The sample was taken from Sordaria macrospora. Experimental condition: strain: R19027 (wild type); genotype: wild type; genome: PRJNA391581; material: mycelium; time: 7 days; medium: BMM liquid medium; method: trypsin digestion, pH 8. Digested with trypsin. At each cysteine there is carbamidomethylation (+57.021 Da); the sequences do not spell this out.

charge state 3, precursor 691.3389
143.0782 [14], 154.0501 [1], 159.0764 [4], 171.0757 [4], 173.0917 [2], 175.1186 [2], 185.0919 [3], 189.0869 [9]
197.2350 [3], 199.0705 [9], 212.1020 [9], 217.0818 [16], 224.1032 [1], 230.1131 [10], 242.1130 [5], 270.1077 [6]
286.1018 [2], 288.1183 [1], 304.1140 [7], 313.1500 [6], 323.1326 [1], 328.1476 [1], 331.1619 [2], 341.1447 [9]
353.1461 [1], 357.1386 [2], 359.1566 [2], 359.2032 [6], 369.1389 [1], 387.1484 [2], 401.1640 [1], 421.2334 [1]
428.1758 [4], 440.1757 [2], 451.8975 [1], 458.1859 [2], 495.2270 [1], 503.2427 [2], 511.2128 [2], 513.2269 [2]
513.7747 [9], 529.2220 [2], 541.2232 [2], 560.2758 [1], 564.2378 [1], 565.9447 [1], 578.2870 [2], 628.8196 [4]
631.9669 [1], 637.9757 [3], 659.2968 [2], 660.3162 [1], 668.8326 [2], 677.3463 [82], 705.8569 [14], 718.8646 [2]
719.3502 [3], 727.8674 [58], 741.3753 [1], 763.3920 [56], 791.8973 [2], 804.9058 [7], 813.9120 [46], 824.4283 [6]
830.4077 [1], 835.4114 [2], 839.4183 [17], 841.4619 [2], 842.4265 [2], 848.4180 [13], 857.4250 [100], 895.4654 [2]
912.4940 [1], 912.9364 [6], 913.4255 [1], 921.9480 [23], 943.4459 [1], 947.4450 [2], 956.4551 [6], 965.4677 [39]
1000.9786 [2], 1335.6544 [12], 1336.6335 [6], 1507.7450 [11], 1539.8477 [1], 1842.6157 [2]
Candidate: AASESTATPTENAPTQRPSR, 0.99
Molecular formula: C83H138N28O34 | Calculated monoisotopic mass: 2070.9930 Da | Mass error: +0.9 ppm | Matched intensity: 82% | Backbone bonds with an ion: 14 of 19 | Source protein: Histone-lysine N-methyltransferase, H3 lysine-36 specific (SMACR_06682, A0A8S8ZFR8) | Taxon: Sordaria macrospora | Measured neutral mass: 2070.995 Da | Stretches of unproven order: T10-E11, P14-R17, P18-S19
Identified fragments:
- int AS, 159.0764
- int ST-H2O, 171.0757
- int TA, 173.0917
- y1, 175.1186
- int PS, 185.0919
- int ST, 189.0869
- int SE-H2O, 199.0705
- b3-H2O, 212.1020
- int SE, 217.0818
- b3, 230.1131
- int ASE-H2O, 270.1077
- int SES-H2O, 286.1018
- int ASE, 288.1183
- int SES, 304.1140
- int PTE, 328.1476
- a4, 331.1619
- b4-H2O, 341.1447
- b4, 359.1566
- y3, 359.2032
- y7²⁺, 421.2334
- b5-H2O, 428.1758
- int PTENA, 513.2269
- y9²⁺, 513.7747
- b6-H2O, 529.2220
- y11²⁺, 628.8196
- y12-NH3²⁺, 668.8326
- y12²⁺, 677.3463
- y13-H2O²⁺, 718.8646
- y13-NH3²⁺, 719.3502
- y13²⁺, 727.8674
- y14²⁺, 763.3920
- y15-H2O²⁺, 804.9058
- y15²⁺, 813.9120
- y7-NH3, 824.4283
- y7, 841.4619
- y16-H2O²⁺, 848.4180
- y16²⁺, 857.4250
- y8-NH3, 895.4654
- y8, 912.4940
- y17-H2O²⁺, 912.9364
- y17-NH3²⁺, 913.4255
- y17²⁺, 921.9480
- y18-H2O²⁺, 956.4551
- y18²⁺, 965.4677
- y19²⁺, 1000.9786
- y14-H2O, 1507.7450